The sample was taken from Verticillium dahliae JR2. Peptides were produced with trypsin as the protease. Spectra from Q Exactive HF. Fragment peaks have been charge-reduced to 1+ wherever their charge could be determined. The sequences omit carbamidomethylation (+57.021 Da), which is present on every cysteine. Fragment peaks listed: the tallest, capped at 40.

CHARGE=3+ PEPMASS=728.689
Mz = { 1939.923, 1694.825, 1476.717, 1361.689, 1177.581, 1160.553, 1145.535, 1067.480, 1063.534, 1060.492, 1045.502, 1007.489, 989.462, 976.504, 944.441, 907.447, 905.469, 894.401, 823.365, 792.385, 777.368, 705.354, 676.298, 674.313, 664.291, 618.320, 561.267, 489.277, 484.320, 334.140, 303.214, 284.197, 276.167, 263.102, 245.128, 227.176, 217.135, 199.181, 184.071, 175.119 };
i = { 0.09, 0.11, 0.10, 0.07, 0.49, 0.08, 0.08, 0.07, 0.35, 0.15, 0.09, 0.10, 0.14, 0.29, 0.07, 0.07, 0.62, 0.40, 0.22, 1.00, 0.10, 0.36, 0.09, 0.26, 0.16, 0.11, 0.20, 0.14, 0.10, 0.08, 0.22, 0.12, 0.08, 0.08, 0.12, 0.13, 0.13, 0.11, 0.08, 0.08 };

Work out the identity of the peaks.
y2 +RK (303.214), y4 +AD (489.277), y5 +E (618.320), y6 +S (705.354), y7 +S (792.385), y8 +L (905.469), y9 +A (976.504), y10 +S (1063.534), y11 +N (1177.581), y13 +AI (1361.689), y14 +D (1476.717), y16 +AF (1694.825), y19 +SSA (1939.923), b2 +FP (245.128), b6 (561.267), b8 +FD (823.365), b9 +A (894.401), b10 +I (1007.489), y11-NH3 (1160.553), b10-H2O (989.462), a2 (217.135), FD internal (263.102), AFD internal (334.140)

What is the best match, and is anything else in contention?
FPSSAAFDAINSALSSEADRK - 99%